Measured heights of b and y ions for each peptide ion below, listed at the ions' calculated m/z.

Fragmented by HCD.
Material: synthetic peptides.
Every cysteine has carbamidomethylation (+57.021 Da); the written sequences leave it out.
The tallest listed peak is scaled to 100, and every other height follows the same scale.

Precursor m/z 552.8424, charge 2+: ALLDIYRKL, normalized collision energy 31
132.102/1 (y1)
185.128/71 (b2)
260.197/4 (y2)
298.213/8 (b3)
346.726/9 (y5^2+)
404.240/17 (y6^2+)
413.239/16 (b4)
416.298/7 (y3)
460.782/62 (y7^2+)
517.324/19 (y8^2+)
579.361/36 (y4)
692.445/43 (y5)
807.472/100 (y6)
845.488/2 (b7)
920.556/88 (y7)
973.583/2 (b8)
1033.641/2 (y8)

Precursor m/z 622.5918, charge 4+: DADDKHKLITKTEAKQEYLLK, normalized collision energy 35
147.113/100 (y1)
187.071/42 (b2)
187.144/4 (y3^2+)
260.197/44 (y2)
302.098/12 (b3)
373.281/10 (y3)
405.691/31 (b7^2+)
417.125/6 (b4)
461.274/7 (y7^2+)
462.233/33 (b8^2+)
496.792/13 (y8^2+)
499.263/2 (b13^3+)
518.775/13 (b9^2+)
536.344/10 (y4)
561.314/4 (y9^2+)
565.641/4 (b15^3+)
569.299/7 (b10^2+)
608.327/11 (b16^3+)
611.838/11 (y10^2+)
633.346/8 (b11^2+)
648.382/7 (y16^3+)
651.341/4 (b17^3+)
665.387/15 (y5)
675.885/10 (y11^2+)
705.695/5 (b18^3+)
726.409/19 (y12^2+)
729.423/8 (y18^3+)
743.390/8 (b19^3+)
748.391/5 (b13^2+)
767.765/13 (y19^3+)
782.951/15 (y13^2+)
783.910/10 (b14^2+)
793.445/23 (y6)
839.493/12 (y14^2+)
903.540/11 (y15^2+)
921.540/5 (y7)
992.578/5 (y8)
1036.542/4 (b9)
1121.620/5 (y9)
1222.668/6 (y10)

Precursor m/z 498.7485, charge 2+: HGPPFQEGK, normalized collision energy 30
147.113/10 (y1)
195.088/98 (b2)
204.134/34 (y2)
292.140/2 (b3)
332.664/4 (b6^2+)
333.177/12 (y3)
353.182/2 (y6^2+)
389.193/3 (b4)
401.708/17 (y7^2+)
430.219/3 (y8^2+)
461.235/5 (y4)
536.262/14 (b5)
608.304/4 (y5)
664.320/16 (b6)
705.357/22 (y6)
793.363/22 (b7)
802.409/100 (y7)
850.384/8 (b8)
859.431/70 (y8)

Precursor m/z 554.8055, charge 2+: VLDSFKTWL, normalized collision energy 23
132.102/13 (y1)
213.160/47 (b2)
318.181/4 (y2)
328.187/10 (b3)
415.219/3 (b4)
419.229/1 (y3)
489.258/5 (b8^2+)
505.271/6 (y8^2+)
547.324/4 (y4)
562.287/1 (b5)
690.382/1 (b6)
694.392/6 (y5)
781.424/17 (y6)
791.430/7 (b7)
896.451/100 (y7)
977.509/12 (b8)
1009.535/14 (y8)

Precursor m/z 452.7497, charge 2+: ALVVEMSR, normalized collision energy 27
175.119/3 (y1)
185.128/65 (b2)
262.151/3 (y2)
284.197/21 (b3)
311.155/2 (y5^2+)
360.689/6 (y6^2+)
383.265/2 (b4)
393.191/14 (y3)
522.234/60 (y4)
621.302/100 (y5)
720.371/85 (y6)
833.455/1 (y7)

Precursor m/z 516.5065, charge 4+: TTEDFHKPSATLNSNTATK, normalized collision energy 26
147.113/26 (y1)
203.103/63 (b2)
248.160/26 (y2)
287.136/4 (b7^3+)
311.164/4 (y6^2+)
319.198/44 (y3)
368.185/7 (y7^2+)
405.860/11 (b11^3+)
420.245/59 (y4)
443.554/4 (b12^3+)
447.172/7 (b4)
522.243/7 (b9^2+)
534.288/48 (y5)
557.762/19 (b10^2+)
608.286/63 (b11^2+)
620.974/19 (y17^3+)
621.320/100 (y6)
664.828/59 (b12^2+)
721.849/33 (b13^2+)
735.363/81 (y7)
765.365/15 (b14^2+)
848.447/7 (y8)

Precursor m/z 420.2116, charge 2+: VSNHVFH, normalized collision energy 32
156.077/100 (y1)
187.108/14 (b2)
270.140/36 (y4^2+)
303.145/48 (y2)
327.161/16 (y5^2+)
370.677/55 (y6^2+)
402.214/28 (y3)
438.210/60 (b4)
537.278/12 (b5)
539.273/23 (y4)
653.315/9 (y5)
684.346/6 (b6)
740.347/31 (y6)